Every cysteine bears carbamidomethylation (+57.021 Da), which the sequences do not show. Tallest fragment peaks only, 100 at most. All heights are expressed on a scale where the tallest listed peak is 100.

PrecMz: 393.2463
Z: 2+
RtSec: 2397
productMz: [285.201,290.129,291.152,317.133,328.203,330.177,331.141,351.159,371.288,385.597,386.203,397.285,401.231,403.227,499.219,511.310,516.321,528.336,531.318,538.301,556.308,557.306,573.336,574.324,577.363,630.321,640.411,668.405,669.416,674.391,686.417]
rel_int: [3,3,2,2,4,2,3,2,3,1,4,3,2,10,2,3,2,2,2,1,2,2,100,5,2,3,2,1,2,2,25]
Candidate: VIGIIDR
Match probability: 0.99
Alternatives: none close
Elemental formula: C35H64N10O10
Monoisotopic mass: 784.4807 Da
Bond coverage: 4 of 6
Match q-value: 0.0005
Explained peaks:
386.203  y_3-NH3
403.227  y_3
516.321  y_4
556.308  y_5-NH3
573.336  y_5
668.405  y_6-H2O
686.417  y_6

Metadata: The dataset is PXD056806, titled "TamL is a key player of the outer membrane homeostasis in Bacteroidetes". Taxon: Flavobacterium johnsoniae. Sample conditions: medium: CYE medium. For digestion, trypsin was used. Instrument | timsTOF Pro.